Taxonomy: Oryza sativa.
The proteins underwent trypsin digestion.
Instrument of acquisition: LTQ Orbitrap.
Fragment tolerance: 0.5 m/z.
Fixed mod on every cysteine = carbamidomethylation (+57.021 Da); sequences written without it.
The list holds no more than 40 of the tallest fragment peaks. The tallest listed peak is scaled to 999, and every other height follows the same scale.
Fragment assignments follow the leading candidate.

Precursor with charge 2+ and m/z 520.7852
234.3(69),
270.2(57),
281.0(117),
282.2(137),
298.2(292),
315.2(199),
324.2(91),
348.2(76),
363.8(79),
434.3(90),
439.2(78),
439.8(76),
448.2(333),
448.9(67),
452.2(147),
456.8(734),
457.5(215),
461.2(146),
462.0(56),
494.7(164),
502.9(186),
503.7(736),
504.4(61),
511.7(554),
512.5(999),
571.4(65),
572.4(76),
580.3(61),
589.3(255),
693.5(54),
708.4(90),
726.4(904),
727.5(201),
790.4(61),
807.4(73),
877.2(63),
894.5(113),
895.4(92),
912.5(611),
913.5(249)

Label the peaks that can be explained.
234.3 = y2 +SK | 348.2 = y3 +N | 461.2 = y4 +L | 589.3 = y5 +Q | 726.4 = y6 +H | 363.8 = y6^2 | 912.5 = y7 +W | 456.8 = y7^2 | 315.2 = b2 +KW | 452.2 = b3 +H | 580.3 = b4 +Q | 693.5 = b5 +L | 807.4 = b6 +N | 894.5 = b7 +S | 571.4 = y5-18 | 572.4 = y5-17 | 708.4 = y6-18 | 298.2 = b2-17 | 434.3 = b3-18 | 790.4 = b6-17 | 448.2 = b7^2 or y7-18^2 | 511.7 = precursor-18^2 | 727.5 = y6+i | 913.5 = y7+i

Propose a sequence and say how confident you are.
KWHQLNSK
Est. probability: 0.99
Alternative assignments: none close

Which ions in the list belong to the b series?
b2, b3, b4, b5, b6 and b7.

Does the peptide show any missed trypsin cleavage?
1, located after K1.

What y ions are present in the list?
y2, y3, y4, y5, y6 and y7.

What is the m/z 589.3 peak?
You are looking at y5 at m/z 589.3, which corresponds to the last 5 residues (QLNSK), charge 1+.